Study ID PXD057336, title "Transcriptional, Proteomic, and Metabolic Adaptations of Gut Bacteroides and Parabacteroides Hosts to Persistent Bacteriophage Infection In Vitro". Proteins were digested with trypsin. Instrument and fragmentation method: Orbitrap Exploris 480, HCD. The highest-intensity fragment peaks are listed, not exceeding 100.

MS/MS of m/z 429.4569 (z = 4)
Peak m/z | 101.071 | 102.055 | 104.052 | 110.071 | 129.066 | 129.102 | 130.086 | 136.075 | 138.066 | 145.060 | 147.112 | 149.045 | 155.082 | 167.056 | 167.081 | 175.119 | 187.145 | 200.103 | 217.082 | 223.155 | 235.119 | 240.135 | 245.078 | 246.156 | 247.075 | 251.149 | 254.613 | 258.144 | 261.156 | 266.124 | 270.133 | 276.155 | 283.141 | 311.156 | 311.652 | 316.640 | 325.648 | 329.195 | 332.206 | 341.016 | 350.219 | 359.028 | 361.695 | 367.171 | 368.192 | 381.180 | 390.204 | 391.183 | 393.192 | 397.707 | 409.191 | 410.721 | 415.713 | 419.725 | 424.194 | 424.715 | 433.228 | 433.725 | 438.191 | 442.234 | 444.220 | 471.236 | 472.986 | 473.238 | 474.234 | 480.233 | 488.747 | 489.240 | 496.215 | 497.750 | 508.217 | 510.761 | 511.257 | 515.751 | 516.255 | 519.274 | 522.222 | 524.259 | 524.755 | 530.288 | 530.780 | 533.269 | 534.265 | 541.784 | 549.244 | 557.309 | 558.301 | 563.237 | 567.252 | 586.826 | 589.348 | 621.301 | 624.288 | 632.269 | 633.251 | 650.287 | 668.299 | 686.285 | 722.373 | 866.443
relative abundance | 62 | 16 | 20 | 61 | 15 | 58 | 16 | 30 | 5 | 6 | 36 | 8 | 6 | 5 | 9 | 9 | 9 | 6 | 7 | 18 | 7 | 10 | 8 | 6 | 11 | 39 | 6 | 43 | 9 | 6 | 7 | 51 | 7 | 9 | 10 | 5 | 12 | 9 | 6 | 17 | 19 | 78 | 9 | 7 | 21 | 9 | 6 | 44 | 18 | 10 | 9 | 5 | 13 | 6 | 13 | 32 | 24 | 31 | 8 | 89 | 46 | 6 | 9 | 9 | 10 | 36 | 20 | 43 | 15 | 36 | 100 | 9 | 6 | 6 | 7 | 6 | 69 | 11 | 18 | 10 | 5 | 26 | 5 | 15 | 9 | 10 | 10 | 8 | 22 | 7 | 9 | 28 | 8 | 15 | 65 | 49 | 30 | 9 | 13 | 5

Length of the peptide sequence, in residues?
Its length is 15 residues.

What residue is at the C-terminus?
K (lysine).

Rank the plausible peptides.
HLVKEDGSQAQMDEK [confident]

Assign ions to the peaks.
imm. Q = 101.07, imm. E = 102.06, imm. M = 104.05, imm. H = 110.07, y1-18 = 129.10, y1-17 = 130.09, int. GS = 145.06, y1 = 147.11, int. QA = 200.10, int. ED-28 = 217.08, a2 = 223.16, int. ED = 245.08, int. MD = 247.08, b2 = 251.15, y2-18 = 258.14, y2 = 276.16, y5-18^2+ = 316.64, y5^2+ = 325.65, b3-18 = 332.21, b3 = 350.22, b6^2+ = 361.70, b7^2+ = 390.20, y3 = 391.18, b8-18^2+ = 424.72, b8^2+ = 433.73, b9-18^2+ = 488.75, b9-17^2+ = 489.24, b9^2+ = 497.75, y4 = 522.22, b10-18^2+ = 524.26, b10-17^2+ = 524.76, b10^2+ = 533.27, b5-18 = 589.35, y5-18 = 632.27, y5-17 = 633.25, y5 = 650.29, b8 = 866.44
Further peaks fit a co-eluting peptide: AGHTEATIDM[Oxidation]AR (3+), giving b2 = 129.07, y1 = 175.12, y2 = 246.16, b3 = 266.12, b4 = 367.17, y3 = 393.19, b5 = 496.22, y4 = 508.22, b6 = 567.25, y5 = 621.30, b7 = 668.30